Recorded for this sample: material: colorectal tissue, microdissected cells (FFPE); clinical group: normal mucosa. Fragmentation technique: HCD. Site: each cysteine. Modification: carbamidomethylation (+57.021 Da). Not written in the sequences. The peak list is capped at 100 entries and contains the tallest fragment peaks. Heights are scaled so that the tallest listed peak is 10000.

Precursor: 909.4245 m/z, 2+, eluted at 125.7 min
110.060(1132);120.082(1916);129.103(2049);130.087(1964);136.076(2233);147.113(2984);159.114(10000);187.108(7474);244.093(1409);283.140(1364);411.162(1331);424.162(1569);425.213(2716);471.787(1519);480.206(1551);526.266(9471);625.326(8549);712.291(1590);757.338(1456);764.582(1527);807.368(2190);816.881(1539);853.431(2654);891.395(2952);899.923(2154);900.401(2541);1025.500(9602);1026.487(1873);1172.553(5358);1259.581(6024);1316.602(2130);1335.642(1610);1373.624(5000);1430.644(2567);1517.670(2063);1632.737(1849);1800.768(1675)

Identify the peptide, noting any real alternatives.
SVGGSGGGSFGDN[Deamidated]LVTRSY
Probability: 99%

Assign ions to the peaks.
120.082: immonium F, 136.076: immonium Y, 159.114: a2, 187.108: b2, 283.140: b4-H2O, 425.213: y3, 526.266: y4, 625.326: y5, 807.368: y17-H2O²⁺, 853.431: y7, 900.401: precursor-H2O²⁺, 1025.500: y9, 1172.553: y10, 1259.581: y11, 1316.602: y12, 1373.624: y13, 1430.644: y14, 1517.670: y15

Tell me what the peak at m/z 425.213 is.
m/z: 425.213 | Ion: y3 | Description: the last 3 residues (RSY), charge 1+

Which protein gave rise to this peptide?
Prelamin-A/C (LMNA, P02545), residues 628 to 646.

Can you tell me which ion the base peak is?
For m/z 159.114, the assignment is a2: the first 2 residues (SV), charge 1+, minus CO.

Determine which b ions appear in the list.
b2.